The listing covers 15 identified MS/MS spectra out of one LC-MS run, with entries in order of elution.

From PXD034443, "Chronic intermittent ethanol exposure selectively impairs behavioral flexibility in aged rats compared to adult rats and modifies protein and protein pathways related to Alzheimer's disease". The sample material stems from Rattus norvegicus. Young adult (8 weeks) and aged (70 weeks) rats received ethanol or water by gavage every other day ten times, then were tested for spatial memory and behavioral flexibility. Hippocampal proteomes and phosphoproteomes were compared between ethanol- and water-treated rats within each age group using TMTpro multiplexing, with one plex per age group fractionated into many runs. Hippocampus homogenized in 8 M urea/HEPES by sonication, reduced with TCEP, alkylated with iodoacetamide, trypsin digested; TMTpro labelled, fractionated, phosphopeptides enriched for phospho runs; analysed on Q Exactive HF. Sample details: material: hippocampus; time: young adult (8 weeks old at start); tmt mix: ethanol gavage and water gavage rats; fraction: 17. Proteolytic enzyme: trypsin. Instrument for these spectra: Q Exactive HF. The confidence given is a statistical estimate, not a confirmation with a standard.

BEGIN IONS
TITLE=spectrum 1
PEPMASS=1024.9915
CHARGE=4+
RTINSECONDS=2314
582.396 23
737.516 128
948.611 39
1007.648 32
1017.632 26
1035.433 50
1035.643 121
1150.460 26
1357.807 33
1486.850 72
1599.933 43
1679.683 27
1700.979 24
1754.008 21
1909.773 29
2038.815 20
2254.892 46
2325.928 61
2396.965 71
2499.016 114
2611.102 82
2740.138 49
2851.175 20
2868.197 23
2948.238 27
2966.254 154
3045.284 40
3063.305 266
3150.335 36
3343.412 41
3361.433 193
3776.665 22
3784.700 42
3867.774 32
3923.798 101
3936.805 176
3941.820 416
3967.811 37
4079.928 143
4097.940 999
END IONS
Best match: [TMTpro]-K[TMTpro]PNSPPQELTAASEETESNGRDDENGEESSGAR
Chance of being right: 0.90
Order not shown by the fragments: P2-N3, S13-E14, T16-E17, S18-D22, E24-R33
Peak annotations: 737.516 = b1 | 948.611 = b3 | 1007.648 = a4 | 1017.632 = b4-H2O | 1035.433 = y10 | 1035.643 = b4 | 1150.460 = y11 | 1357.807 = b7 | 1486.850 = b8 | 1599.933 = b9 | 1679.683 = y16 | 1700.979 = b10 | 1754.008 = b11-H2O | 1909.773 = y18 | 2038.815 = y19 | 2254.892 = y21 | 2325.928 = y22 | 2396.965 = y23 | 2611.102 = y25 | 2740.138 = y26 | 2851.175 = y27-NH3 | 2868.197 = y27 | 2948.238 = y28-NH3 | 3045.284 = y29-NH3 | 3343.412 = y32-NH3

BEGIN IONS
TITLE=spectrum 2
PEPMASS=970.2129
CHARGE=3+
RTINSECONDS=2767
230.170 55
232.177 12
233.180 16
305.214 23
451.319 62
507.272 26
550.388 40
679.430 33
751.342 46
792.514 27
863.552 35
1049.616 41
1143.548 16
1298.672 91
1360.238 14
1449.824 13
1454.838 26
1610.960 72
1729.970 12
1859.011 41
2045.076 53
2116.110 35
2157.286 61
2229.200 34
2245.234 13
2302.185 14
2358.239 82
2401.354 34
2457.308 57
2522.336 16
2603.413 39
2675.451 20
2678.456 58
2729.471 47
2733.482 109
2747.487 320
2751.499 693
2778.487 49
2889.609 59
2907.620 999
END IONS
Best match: [TMTpro]-SDEDK[TMTpro]DK[TMTpro]EGEALEVK[TMTpro]
Chance of being right: 0.90
Order not shown by the fragments: S1-D2, E3-D4, K5-D6, K7-E8, G9-E10
Peak annotations: 305.214 = intact tag | 451.319 = y1 | 507.272 = b2 | 550.388 = y2 | 679.430 = y3 | 751.342 = b4 | 792.514 = y4 | 863.552 = y5 | 1049.616 = y7 | 1298.672 = b6 | 1610.960 = y9

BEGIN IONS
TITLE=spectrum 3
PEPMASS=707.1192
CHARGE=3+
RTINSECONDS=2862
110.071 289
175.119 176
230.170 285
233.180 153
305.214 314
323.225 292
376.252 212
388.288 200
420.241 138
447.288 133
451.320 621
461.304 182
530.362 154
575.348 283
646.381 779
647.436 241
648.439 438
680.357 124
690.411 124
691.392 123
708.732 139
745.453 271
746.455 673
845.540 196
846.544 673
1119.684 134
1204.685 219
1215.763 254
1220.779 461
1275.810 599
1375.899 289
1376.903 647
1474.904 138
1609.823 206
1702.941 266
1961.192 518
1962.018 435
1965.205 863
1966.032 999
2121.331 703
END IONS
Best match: [TMTpro]-AAGAAVPK[TMTpro]PTPVK[TMTpro]
Chance of being right: 0.99
Order not shown by the fragments: G3-A4, P7-K8, P9-T10, P11-V12
Peak annotations: 305.214 = intact tag | 376.252 = b1 | 447.288 = b2 | 451.320 = y1 | 575.348 = b4 | 646.381 = b5 | 647.436 = y3 | 745.453 = b6 | 845.540 = y5

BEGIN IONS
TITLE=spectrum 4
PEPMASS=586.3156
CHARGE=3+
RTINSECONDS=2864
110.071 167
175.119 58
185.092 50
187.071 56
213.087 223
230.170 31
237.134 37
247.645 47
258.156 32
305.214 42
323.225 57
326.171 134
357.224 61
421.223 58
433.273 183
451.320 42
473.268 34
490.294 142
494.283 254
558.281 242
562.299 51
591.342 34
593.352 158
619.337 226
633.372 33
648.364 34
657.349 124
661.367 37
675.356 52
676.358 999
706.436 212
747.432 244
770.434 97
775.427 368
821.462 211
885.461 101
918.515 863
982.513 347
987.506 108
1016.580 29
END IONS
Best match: [TMTpro]-QGEGVPDLVHVM[Oxidation]R
Chance of being right: 0.99
Order not shown by the fragments: V11-M12
Peak annotations: 110.071 = immonium H | 175.119 = y1 | 185.092 = PD-CO internal | 187.071 = GE internal | 213.087 = PD internal | 237.134 = VH internal | 258.156 = y2-CH4SO | 305.214 = intact tag | 326.171 = PDL internal | 357.224 = y3-CH4SO | 421.223 = y3 | 433.273 = b1 | 473.268 = b2-NH3 | 490.294 = b2 | 494.283 = y4-CH4SO | 558.281 = y4 | 562.299 = PDLVH internal | 591.342 = a3 | 593.352 = y5-CH4SO | 619.337 = b3 | 648.364 = a4 | 657.349 = y5 | 661.367 = PDLVHV internal | 676.358 = b4 | 706.436 = y6-CH4SO | 747.432 = a5 | 770.434 = y6 | 775.427 = b5 | 821.462 = y7-CH4SO | 885.461 = y7 | 918.515 = y8-CH4SO | 982.513 = y8 | 987.506 = b7

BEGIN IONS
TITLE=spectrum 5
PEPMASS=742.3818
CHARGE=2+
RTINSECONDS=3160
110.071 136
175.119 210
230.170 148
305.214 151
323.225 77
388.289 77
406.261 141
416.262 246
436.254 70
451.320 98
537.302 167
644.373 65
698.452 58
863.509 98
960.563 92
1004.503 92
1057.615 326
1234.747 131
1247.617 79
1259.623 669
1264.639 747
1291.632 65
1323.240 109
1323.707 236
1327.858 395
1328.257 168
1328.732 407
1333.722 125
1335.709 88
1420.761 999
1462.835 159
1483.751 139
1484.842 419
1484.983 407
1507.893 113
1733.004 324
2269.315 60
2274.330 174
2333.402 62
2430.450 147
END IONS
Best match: [TMTpro]-MQM[Oxidation]EIDQLR
Chance of being right: 0.85
Order not shown by the fragments: Q2-E4, I5-D6, Q7-L8
Peak annotations: 175.119 = y1 | 305.214 = intact tag | 416.262 = y3 | 436.254 = b1 | 644.373 = y5 | 1004.503 = b6-CH4SO | 1291.632 = b8-H2O | 1483.751 = p

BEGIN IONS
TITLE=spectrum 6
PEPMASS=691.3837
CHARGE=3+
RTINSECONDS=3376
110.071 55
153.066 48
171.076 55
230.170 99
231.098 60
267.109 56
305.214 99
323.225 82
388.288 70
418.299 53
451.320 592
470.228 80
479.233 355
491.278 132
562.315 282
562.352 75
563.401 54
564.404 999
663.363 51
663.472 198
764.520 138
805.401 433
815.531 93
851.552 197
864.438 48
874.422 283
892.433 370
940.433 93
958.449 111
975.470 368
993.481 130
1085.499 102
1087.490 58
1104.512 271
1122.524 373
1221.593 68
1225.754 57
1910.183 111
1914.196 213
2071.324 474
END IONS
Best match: [TMTpro]-GEAENSTEVSTVLK[TMTpro]
Chance of being right: 0.99
Order not shown by the fragments: G1-E2, E4-N5
Peak annotations: 231.098 = TE internal | 305.214 = intact tag | 451.320 = y1 | 491.278 = b2 | 562.315 = b3 | 564.404 = y2 | 663.472 = y3 | 764.520 = y4 | 805.401 = b5 | 851.552 = y5 | 864.438 = a6 | 874.422 = b6-H2O | 892.433 = b6 | 975.470 = b7-H2O | 993.481 = b7 | 1104.512 = b8-H2O | 1122.524 = b8 | 1221.593 = b9

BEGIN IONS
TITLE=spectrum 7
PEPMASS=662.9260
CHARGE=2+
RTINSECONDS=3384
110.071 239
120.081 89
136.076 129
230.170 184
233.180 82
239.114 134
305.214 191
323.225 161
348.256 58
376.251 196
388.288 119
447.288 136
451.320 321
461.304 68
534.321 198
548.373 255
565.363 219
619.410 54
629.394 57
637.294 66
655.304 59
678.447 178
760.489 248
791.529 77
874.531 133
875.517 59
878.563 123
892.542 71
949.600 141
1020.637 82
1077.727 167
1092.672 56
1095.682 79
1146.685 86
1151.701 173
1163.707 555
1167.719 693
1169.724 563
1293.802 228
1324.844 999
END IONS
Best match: [TMTpro]-AASLLNK[TMTpro]
Chance of being right: 0.99
Order not shown by the fragments: none
Peak annotations: 305.214 = intact tag | 348.256 = a1 | 376.251 = b1 | 447.288 = b2 | 451.320 = y1 | 534.321 = b3 | 565.363 = y2 | 629.394 = b4-H2O | 678.447 = y3 | 760.489 = b5 | 791.529 = y4 | 874.531 = b6 | 878.563 = y5 | 949.600 = y6 | 1324.844 = p

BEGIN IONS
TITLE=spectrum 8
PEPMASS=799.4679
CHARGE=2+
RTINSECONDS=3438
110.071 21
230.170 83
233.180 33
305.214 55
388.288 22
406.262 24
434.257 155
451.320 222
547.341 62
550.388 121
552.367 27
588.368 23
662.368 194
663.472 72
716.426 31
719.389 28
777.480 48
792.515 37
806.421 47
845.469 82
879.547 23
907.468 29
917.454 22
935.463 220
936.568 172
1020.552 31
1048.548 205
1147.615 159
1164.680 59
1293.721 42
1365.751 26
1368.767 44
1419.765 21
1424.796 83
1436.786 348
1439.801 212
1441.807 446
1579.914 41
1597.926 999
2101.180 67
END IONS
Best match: [TMTpro]-EIDGSEIVK[TMTpro]
Chance of being right: 0.99
Order not shown by the fragments: none
Peak annotations: 305.214 = intact tag | 406.262 = a1 | 434.257 = b1 | 451.320 = y1 | 547.341 = b2 | 550.388 = y2 | 662.368 = b3 | 663.472 = y3 | 719.389 = b4 | 792.515 = y4 | 806.421 = b5 | 879.547 = y5 | 907.468 = a6 | 917.454 = b6-H2O | 935.463 = b6 | 936.568 = y6 | 1020.552 = a7 | 1048.548 = b7 | 1147.615 = b8 | 1164.680 = y8 | 1597.926 = p

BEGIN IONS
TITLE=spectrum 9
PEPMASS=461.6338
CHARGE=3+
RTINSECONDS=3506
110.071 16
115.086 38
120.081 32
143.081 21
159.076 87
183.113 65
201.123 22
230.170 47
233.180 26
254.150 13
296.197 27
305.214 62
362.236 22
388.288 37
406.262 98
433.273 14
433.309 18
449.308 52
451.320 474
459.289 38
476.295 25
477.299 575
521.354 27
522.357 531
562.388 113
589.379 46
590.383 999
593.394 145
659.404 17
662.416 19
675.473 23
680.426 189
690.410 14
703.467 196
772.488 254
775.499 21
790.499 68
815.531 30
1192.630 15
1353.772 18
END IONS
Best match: [TMTpro]-TALLSAAK[TMTpro]
Chance of being right: 0.99
Order not shown by the fragments: none
Peak annotations: 115.086 = AA-CO internal | 143.081 = AA internal | 159.076 = SA internal | 183.113 = LS-H2O internal | 201.123 = LS internal | 305.214 = intact tag | 406.262 = b1 | 433.309 = y1-H2O | 449.308 = a2 | 451.320 = y1 | 459.289 = b2-H2O | 477.299 = b2 | 522.357 = y2 | 562.388 = a3 | 590.383 = b3 | 593.394 = y3 | 662.416 = y4-H2O | 675.473 = a4 | 680.426 = y4 | 703.467 = b4 | 772.488 = b5-H2O | 775.499 = y5-H2O | 790.499 = b5

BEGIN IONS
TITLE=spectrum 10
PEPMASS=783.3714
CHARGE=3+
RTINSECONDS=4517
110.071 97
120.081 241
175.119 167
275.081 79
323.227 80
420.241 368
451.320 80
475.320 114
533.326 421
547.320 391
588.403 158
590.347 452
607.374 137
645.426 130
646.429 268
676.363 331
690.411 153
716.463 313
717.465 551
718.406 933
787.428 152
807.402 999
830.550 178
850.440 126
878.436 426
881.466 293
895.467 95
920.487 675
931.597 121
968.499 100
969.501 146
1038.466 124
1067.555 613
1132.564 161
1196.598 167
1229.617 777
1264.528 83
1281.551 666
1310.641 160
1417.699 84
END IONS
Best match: [TMTpro]-DIGQC[Carbamidomethyl]C[Carbamidomethyl]NEFIMEGTLTR
Chance of being right: 0.99
Order not shown by the fragments: G13-T16
Peak annotations: 120.081 = immonium F | 175.119 = y1 | 275.081 = C[Carbamidomethyl]N internal | 420.241 = b1 | 533.326 = b2 | 547.320 = y5 | 590.347 = b3 | 676.363 = y6 | 690.411 = a4 | 718.406 = b4 | 807.402 = y7 | 850.440 = a5 | 878.436 = b5 | 920.487 = y8 | 1038.466 = b6 | 1067.555 = y9 | 1196.598 = y10 | 1264.528 = b8-NH3 | 1281.551 = b8 | 1310.641 = y11

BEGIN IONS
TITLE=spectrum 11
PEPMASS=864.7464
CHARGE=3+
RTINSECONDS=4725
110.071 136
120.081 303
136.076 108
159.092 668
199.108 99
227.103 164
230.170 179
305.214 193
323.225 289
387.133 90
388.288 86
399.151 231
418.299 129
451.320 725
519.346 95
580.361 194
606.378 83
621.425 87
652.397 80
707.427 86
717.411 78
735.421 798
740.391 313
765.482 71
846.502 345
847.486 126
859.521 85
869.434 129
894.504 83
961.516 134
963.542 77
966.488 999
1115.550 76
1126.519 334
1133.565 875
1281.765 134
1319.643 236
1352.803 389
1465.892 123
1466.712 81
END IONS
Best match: [TMTpro]-LTSEPEGDWFC[Carbamidomethyl]PEC[Carbamidomethyl]EK[TMTpro]
Chance of being right: 0.99
Order not shown by the fragments: P5-E6, G7-D8
Peak annotations: 120.081 = immonium F | 159.092 = immonium W | 199.108 = EP-CO internal | 227.103 = EP internal | 305.214 = intact tag | 387.133 = C[Carbamidomethyl]PE internal | 399.151 = PEGD internal | 418.299 = b1 | 451.320 = y1 | 519.346 = b2 | 580.361 = y2 | 606.378 = b3 | 707.427 = a4 | 717.411 = b4-H2O | 735.421 = b4 | 740.391 = y3 | 869.434 = y4 | 961.516 = b6 | 966.488 = y5 | 1115.550 = b8-H2O | 1126.519 = y6 | 1133.565 = b8 | 1319.643 = b9 | 1466.712 = b10

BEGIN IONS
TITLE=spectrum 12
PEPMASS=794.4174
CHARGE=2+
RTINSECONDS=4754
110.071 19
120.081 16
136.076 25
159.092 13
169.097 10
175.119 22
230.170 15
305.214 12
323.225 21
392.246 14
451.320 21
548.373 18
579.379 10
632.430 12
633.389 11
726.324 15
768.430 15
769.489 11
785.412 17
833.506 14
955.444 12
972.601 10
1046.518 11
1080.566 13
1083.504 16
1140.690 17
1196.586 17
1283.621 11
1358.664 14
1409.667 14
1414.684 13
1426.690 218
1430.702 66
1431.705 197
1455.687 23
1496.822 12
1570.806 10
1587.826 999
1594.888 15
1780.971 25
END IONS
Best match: [TMTpro]-SLQTVC[Carbamidomethyl]SWFR
Chance of being right: 0.90
Order not shown by the fragments: T4-V5, C6-S7, W8-F9
Peak annotations: 120.081 = immonium F | 159.092 = immonium W | 175.119 = y1 | 305.214 = intact tag | 392.246 = b1 | 633.389 = b3 | 785.412 = p-H2O++ | 833.506 = b5 | 955.444 = y7 | 1080.566 = b7 | 1083.504 = y8 | 1196.586 = y9 | 1587.826 = p

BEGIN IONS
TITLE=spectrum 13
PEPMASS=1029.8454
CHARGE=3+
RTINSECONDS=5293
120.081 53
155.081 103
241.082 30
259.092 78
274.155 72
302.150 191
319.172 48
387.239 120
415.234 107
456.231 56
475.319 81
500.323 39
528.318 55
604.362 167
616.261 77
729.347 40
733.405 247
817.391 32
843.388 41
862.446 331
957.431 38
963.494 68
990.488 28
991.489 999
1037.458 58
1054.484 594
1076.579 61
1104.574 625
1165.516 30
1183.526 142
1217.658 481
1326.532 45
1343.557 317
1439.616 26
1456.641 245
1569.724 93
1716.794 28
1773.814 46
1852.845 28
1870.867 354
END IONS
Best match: [TMTpro]-GIEEEEILPGFILC[Carbamidomethyl]EPNNLC[Carbamidomethyl]HSGR
Chance of being right: 0.99
Order not shown by the fragments: G1-I2, S22-R24
Peak annotations: 120.081 = immonium F | 155.081 = PG internal | 241.082 = EE-H2O internal | 259.092 = EE internal | 302.150 = PGF internal | 319.172 = y3 | 415.234 = LPGF internal | 456.231 = y4 | 475.319 = b2 | 528.318 = PGFIL internal | 604.362 = b3 | 616.261 = y5 | 729.347 = y6 | 733.405 = b4 | 843.388 = y7 | 862.446 = b5 | 957.431 = y8 | 963.494 = a6 | 991.489 = b6 | 1037.458 = y9-NH3 | 1054.484 = y9 | 1076.579 = a7 | 1104.574 = b7 | 1165.516 = y10-H2O | 1183.526 = y10 | 1217.658 = b8 | 1326.532 = y11-NH3 | 1343.557 = y11 | 1439.616 = y12-NH3 | 1456.641 = y12 | 1569.724 = y13 | 1716.794 = y14 | 1773.814 = y15 | 1852.845 = y16-H2O | 1870.867 = y16

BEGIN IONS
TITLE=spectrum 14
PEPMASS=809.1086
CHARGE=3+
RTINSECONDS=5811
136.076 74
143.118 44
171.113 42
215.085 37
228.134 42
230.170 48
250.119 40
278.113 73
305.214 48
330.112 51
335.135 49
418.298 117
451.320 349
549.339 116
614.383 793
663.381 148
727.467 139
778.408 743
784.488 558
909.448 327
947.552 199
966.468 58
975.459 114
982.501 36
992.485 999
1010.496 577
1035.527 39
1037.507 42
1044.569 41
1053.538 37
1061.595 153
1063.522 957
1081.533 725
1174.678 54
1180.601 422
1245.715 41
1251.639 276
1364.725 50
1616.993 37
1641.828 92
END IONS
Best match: [TMTpro]-LMNDMTAVALNYGIYK[TMTpro]
Chance of being right: 0.99
Order not shown by the fragments: none
Peak annotations: 136.076 = immonium Y | 143.118 = AV-CO internal | 171.113 = AV internal | 228.134 = LN internal | 250.119 = NY-CO internal | 278.113 = NY internal | 305.214 = intact tag | 335.135 = NYG internal | 418.298 = b1 | 451.320 = y1 | 549.339 = b2 | 614.383 = y2 | 663.381 = b3 | 727.467 = y3 | 778.408 = b4 | 784.488 = y4 | 909.448 = b5 | 947.552 = y5 | 982.501 = a6 | 992.485 = b6-H2O | 1010.496 = b6 | 1044.569 = y6-NH3 | 1053.538 = a7 | 1061.595 = y6 | 1063.522 = b7-H2O | 1081.533 = b7 | 1174.678 = y7 | 1180.601 = b8 | 1245.715 = y8 | 1251.639 = b9 | 1364.725 = b10 | 1641.828 = b12

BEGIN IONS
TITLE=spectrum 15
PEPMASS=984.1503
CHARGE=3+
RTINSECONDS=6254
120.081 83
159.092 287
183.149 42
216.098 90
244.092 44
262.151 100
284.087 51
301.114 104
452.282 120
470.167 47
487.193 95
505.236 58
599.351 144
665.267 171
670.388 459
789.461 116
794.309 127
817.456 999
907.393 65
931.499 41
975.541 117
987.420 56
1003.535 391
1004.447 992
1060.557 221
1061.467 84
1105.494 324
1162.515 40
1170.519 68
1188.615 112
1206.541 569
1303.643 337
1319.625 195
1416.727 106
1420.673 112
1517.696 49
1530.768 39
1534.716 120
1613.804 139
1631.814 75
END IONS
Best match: [TMTpro]-FFAFWGQDLNTLTTPLEC[Carbamidomethyl]GGESR
Chance of being right: 0.99
Order not shown by the fragments: G19-E21, S22-R23
Peak annotations: 120.081 = immonium F | 159.092 = immonium W | 216.098 = y4-NH3++ | 244.092 = QD internal | 262.151 = y2 | 301.114 = GQD internal | 452.282 = b1 | 487.193 = WGQD internal | 505.236 = y5 | 599.351 = b2 | 665.267 = y6 | 670.388 = b3 | 789.461 = a4 | 794.309 = y7 | 817.456 = b4 | 907.393 = y8 | 975.541 = a5 | 987.420 = y9-NH3 | 1003.535 = b5 | 1004.447 = y9 | 1060.557 = b6 | 1105.494 = y10 | 1188.615 = b7 | 1206.541 = y11 | 1303.643 = b8 | 1319.625 = y12 | 1416.727 = b9 | 1420.673 = y13 | 1517.696 = y14-NH3 | 1530.768 = b10 | 1534.716 = y14 | 1613.804 = b11-H2O | 1631.814 = b11